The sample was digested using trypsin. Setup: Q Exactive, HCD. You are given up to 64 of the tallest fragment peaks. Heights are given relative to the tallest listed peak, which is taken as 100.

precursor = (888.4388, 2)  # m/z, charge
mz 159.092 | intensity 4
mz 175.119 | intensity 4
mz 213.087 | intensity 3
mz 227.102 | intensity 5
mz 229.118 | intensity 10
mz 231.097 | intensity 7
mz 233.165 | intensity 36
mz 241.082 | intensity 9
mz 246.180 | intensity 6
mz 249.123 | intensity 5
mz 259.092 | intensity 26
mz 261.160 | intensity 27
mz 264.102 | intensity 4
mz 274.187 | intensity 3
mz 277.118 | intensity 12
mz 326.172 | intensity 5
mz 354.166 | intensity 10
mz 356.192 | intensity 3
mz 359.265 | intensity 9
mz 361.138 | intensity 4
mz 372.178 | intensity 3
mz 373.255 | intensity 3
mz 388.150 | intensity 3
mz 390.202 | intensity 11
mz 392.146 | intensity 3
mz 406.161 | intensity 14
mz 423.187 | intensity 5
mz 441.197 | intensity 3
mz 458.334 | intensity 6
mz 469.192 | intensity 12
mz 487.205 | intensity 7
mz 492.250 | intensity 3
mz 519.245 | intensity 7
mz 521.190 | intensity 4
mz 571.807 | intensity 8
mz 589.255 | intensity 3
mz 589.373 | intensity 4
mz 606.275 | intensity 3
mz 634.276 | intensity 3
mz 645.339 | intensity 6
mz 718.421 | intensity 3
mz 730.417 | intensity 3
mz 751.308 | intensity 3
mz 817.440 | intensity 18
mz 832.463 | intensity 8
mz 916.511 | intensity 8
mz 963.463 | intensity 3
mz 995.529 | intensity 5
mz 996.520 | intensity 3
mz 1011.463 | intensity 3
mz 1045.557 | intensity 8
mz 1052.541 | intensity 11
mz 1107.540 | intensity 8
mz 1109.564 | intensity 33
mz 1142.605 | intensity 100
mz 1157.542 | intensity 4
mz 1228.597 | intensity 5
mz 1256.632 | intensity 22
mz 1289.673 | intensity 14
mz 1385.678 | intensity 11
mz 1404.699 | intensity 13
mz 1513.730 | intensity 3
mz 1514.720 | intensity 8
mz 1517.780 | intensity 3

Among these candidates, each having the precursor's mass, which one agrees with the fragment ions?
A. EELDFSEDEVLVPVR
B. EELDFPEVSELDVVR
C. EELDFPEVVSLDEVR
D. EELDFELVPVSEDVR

It is B, EELDFPEVSELDVVR. Looking at matched b and y ions, we get 12 for A, 17 for B, 15 for C and 12 for D.

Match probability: 99%
Fragment ions:
| m/z | ion |
|---|---|
| 175.119 | y1 |
| 227.102 | internal PE |
| 229.118 | internal LD |
| 231.097 | a2 |
| 241.082 | b2-H2O |
| 259.092 | b2 |
| 274.187 | y2 |
| 326.172 | internal PEV |
| 354.166 | b3-H2O |
| 372.178 | b3 |
| 373.255 | y3 |
| 469.192 | b4-H2O |
| 487.205 | b4 |
| 571.807 | y10++ |
| 606.275 | a5 |
| 634.276 | b5 |
| 645.339 | y11++ |
| 730.417 | y6 |
| 817.440 | y7 |
| 916.511 | y8 |
| 1045.557 | y9 |
| 1142.605 | y10 |
| 1289.673 | y11 |
| 1404.699 | y12 |
| 1517.780 | y13 |